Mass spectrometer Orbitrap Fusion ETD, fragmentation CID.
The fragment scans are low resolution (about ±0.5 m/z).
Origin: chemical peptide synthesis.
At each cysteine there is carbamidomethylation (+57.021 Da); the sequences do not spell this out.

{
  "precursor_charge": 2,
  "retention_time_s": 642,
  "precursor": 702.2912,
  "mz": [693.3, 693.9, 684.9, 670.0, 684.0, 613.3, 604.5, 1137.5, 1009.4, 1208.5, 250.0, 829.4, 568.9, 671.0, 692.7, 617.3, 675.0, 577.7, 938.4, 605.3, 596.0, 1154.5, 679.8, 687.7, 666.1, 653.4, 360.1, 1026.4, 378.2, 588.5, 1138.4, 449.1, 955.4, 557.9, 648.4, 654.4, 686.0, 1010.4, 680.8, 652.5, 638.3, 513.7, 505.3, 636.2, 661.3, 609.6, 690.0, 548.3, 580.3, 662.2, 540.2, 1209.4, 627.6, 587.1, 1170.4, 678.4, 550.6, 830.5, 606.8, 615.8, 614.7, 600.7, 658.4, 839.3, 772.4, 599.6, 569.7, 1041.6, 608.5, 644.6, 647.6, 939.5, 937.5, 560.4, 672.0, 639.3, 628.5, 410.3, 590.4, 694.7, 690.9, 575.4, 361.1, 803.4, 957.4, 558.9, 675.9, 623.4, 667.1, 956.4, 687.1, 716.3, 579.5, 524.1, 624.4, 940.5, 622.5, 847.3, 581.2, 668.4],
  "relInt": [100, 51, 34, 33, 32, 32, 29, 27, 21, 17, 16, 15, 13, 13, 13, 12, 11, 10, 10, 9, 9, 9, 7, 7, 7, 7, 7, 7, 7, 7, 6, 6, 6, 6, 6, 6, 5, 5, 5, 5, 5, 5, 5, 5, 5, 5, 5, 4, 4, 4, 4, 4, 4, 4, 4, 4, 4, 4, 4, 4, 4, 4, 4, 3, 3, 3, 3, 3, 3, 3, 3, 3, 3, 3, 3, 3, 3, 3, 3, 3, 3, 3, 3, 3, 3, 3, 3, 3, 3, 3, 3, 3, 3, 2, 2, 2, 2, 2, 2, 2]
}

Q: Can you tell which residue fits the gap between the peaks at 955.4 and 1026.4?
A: The two peaks differ by 71.0; this matches alanine (A), residue mass 71.0.

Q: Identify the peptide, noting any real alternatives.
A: {"QGTCQGSHVAQAC": "almost certain"}

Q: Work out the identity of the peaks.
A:
y(2)	250.0
y(4)	449.1
y(5)	548.3
b(11)(2+)	577.7
b(12)(2+)	613.3
y(6)	684.9
y(6) M+1	686.0
precursor-18(2+)	693.3
y(7)	772.4
y(8)	829.4
y(8) M+1	830.5
b(8)-17	839.3
b(9)-18	937.5
b(9)-17	938.4
b(9)	955.4
b(9) M+1	956.4
y(9)	957.4
b(10)-17	1009.4
b(10)-17 M+1	1010.4
b(10)	1026.4
b(11)-17	1137.5
b(11)-17 M+1	1138.4
b(11)	1154.5
b(12)-17	1208.5
b(12)-17 M+1	1209.4

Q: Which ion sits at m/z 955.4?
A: m/z 955.4: b(9), the first 9 residues (QGTCQGSHV), charge 1+.

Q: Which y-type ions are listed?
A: y2, y4, y5, y6, y7, y8 and y9.

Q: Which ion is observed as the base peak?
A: It is precursor-18(2+) at m/z 693.3: the whole peptide after loss of water.

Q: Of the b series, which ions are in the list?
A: b9, b10, b11 and b12.